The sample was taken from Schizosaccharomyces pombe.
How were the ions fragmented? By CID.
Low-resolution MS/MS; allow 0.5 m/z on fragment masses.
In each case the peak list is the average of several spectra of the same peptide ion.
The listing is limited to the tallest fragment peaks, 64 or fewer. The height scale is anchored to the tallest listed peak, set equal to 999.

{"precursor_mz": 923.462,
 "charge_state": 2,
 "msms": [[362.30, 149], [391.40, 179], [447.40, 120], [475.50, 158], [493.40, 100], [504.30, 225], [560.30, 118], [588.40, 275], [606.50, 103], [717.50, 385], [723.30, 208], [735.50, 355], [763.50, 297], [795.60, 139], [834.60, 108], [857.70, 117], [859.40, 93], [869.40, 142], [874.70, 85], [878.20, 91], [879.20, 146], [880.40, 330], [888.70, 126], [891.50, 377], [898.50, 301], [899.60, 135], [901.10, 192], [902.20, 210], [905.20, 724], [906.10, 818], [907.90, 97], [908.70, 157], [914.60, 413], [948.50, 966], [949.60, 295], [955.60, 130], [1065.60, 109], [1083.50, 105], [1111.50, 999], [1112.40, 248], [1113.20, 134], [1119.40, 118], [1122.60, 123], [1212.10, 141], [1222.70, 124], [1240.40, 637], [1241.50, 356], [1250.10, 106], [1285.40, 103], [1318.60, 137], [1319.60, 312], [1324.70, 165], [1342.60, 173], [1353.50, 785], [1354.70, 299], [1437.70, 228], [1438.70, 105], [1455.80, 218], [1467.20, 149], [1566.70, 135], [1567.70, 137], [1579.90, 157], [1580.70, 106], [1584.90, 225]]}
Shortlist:
  EHLILEYGQC(+57.02)VLESR [firm, 99%]
Chemical formula: C80H128N22O26S | Calculated mass: 1844.9091 Da | Matched intensity: 64% | Protein match: Nucleoporin nup85 (nup85, Q9UUE5) | Protein positions: 424-438 | Order not fixed by the main ion series: E1-H2, C10-V11, S14-R15
Fragment matches: 391.40 [y3+] | 504.30 [y4+] | 763.50 [y6+] | 891.50 [y7+] | 948.50 [y8+] | 1111.50 [y9+] | 1240.40 [y10+] | 1353.50 [y11+] | 1579.90 [y13+] | 493.40 [b4+] | 606.50 [b5+] | 735.50 [b6+] | 898.50 [b7+] | 955.60 [b8+] | 1083.50 [b9+] | 1342.60 [b11+] | 1455.80 [b12+] | 1584.90 [b13+] | 362.30 [b3-H2O+] | 588.40 [b5-H2O+] | 717.50 [b6-H2O+] | 880.40 [b7-H2O+] | 1065.60 [b9-H2O+] | 1324.70 [b11-H2O+] | 1437.70 [b12-H2O+] | 1566.70 [b13-H2O+] | 914.60 [p-H2O++] | 899.60 [b7+ 13C] | 949.60 [y8+ 13C] | 1112.40 [y9+ 13C] | 1241.50 [y10+ 13C] | 1354.70 [y11+ 13C] | 1567.70 [b13-H2O+ 13C]